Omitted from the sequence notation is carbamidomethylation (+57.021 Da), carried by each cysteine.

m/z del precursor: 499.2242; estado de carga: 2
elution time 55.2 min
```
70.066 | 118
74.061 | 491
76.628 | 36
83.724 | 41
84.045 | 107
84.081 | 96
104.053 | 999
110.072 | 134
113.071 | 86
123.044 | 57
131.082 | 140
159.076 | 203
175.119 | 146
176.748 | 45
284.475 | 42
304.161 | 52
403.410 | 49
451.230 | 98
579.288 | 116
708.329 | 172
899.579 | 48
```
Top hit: TGMEQFER
P(correct): 99%
Chemical formula: C41H64N12O15S | Theoretical neutral mass: 996.4335 Da | Mass error: +0.4 ppm | Explained intensity: 77% | Order taken from the database: T1-G2
Peak assignments: imm. M at 104.053 | a1 at 74.061 | b2 at 159.076 | y5 at 708.329 | y1 at 175.119 | a2 at 131.082 | y4 at 579.288 | imm. E-H2O at 84.045 | y3 at 451.230 | y2 at 304.161

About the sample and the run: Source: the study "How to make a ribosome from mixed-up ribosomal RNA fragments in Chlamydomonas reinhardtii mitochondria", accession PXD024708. The origin of the sample is Chlamydomonas reinhardtii. The study characterises the mitochondrial ribosome of the green alga Chlamydomonas reinhardtii by biochemistry, cryo-EM, cryo-ET and amiRNA knockdowns. Mitoribosomes were isolated from purified mitochondria by sucrose density gradients, and gradient fractions were analysed by nanoLC-MS/MS to identify their protein composition. Only one run is deposited here. Proteins were cut into peptides with trypsin. Which instrument? Q Exactive.